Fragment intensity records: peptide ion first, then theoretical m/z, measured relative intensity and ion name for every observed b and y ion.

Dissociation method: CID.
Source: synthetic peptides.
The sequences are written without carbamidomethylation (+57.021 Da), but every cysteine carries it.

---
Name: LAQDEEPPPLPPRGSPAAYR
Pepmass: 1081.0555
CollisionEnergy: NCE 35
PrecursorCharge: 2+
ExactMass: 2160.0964
ions:
  313.187: 1  # b3+
  338.182: 1  # y2+
  409.219: 1  # y3+
  428.214: 1  # b4+
  480.257: 1  # y4+
  536.288: 3  # y10++
  557.257: 1  # b5+
  577.309: 2  # y5+
  641.357: 3  # y12++
  664.341: 2  # y6+
  686.299: 1  # b6+
  689.883: 3  # y13++
  720.878: 1  # b13++
  721.363: 5  # y7+
  738.410: 100  # y14++
  749.388: 1  # b14++
  783.352: 2  # b7+
  802.931: 9  # y15++
  841.431: 1  # b16++
  867.452: 36  # y16++
  876.949: 1  # b17++
  877.464: 1  # y8+
  880.405: 5  # b8+
  912.468: 3  # b18++
  924.966: 7  # y17++
  974.517: 2  # y9+
  977.457: 1  # b9+
  988.995: 1  # y18++
  994.000: 2  # b19++
  1024.513: 3  # y19++
  1090.542: 1  # b10+
  1184.653: 1  # y11+
  1187.594: 1  # b11+
  1281.706: 2  # y12+
  1284.647: 1  # b12+
  1378.759: 2  # y13+
  1440.748: 2  # b13+
  1475.812: 1  # y14+
  1497.770: 1  # b14+
  1584.802: 1  # b15+
  1604.854: 1  # y15+
  1681.854: 1  # b16+
  1733.897: 1  # y16+
  1752.891: 1  # b17+
  1823.929: 1  # b18+
  1986.992: 2  # b19+

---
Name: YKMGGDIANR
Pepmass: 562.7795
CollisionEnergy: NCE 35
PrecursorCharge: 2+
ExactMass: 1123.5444
ions:
  175.119: 1  # y1+
  269.128: 1  # b5++
  289.162: 2  # y2+
  292.166: 22  # b2+
  294.659: 1  # y5++
  323.169: 1  # y6++
  326.642: 1  # b6++
  351.680: 1  # y7++
  360.199: 3  # y3+
  383.184: 1  # b7++
  417.200: 1  # y8++
  423.206: 15  # b3+
  473.283: 13  # y4+
  480.228: 2  # b4+
  481.248: 17  # y9++
  537.249: 2  # b5+
  588.310: 2  # y5+
  645.331: 5  # y6+
  652.276: 8  # b6+
  702.353: 39  # y7+
  765.360: 3  # b7+
  833.393: 100  # y8+
  836.397: 1  # b8+
  950.440: 2  # b9+
  961.488: 1  # y9+

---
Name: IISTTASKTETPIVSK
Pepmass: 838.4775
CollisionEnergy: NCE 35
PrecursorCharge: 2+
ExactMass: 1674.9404
ions:
  234.145: 1  # y2+
  314.207: 3  # b3+
  333.213: 14  # y3+
  415.255: 1  # b4+
  446.297: 2  # y4+
  452.261: 1  # b9++
  516.303: 3  # b5+
  543.350: 38  # y5+
  545.311: 2  # y10++
  567.306: 2  # b11++
  580.830: 3  # y11++
  587.340: 5  # b6+
  615.832: 4  # b12++
  631.354: 6  # y12++
  644.398: 27  # y6+
  672.374: 6  # b13++
  674.372: 5  # b7+
  681.877: 20  # y13++
  721.909: 3  # b14++
  725.393: 100  # y14++
  765.425: 4  # b15++
  773.440: 19  # y7+
  781.935: 15  # y15++
  802.467: 11  # b8+
  874.488: 62  # y8+
  903.515: 9  # b9+
  1002.583: 25  # y9+
  1032.557: 19  # b10+
  1089.615: 56  # y10+
  1133.605: 29  # b11+
  1160.652: 35  # y11+
  1230.658: 1  # b12+
  1261.700: 16  # y12+
  1343.742: 13  # b13+
  1362.747: 5  # y13+
  1442.810: 23  # b14+
  1449.780: 20  # y14+
  1529.842: 5  # b15+
  1562.864: 1  # y15+

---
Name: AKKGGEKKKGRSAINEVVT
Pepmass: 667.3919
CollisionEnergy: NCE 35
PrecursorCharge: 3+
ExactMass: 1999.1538
ions:
  200.139: 1  # b2+
  219.134: 3  # y2+
  318.202: 1  # y3+
  328.234: 1  # b3+
  385.256: 1  # b4+
  414.259: 1  # b8++
  442.277: 1  # b5+
  447.245: 1  # y4+
  478.306: 1  # b9++
  494.775: 1  # y9++
  506.817: 1  # b10++
  561.288: 10  # y5+
  571.320: 3  # b6+
  587.333: 2  # y11++
  651.380: 1  # y12++
  674.372: 1  # y6+
  699.415: 1  # b7+
  715.428: 2  # y13++
  720.444: 2  # b14++
  745.409: 1  # y7+
  777.465: 10  # b15++
  808.460: 1  # y15++
  827.510: 1  # b8+
  832.441: 1  # y8+
  836.971: 10  # y16++
  841.987: 21  # b16++
  891.521: 100  # b17++
  901.018: 19  # y17++
  941.055: 22  # b18++
  955.605: 1  # b9+
  965.066: 1  # y18++
  988.542: 1  # y9+
  1045.564: 1  # y10+
  1168.727: 1  # b11+
  1173.659: 1  # y11+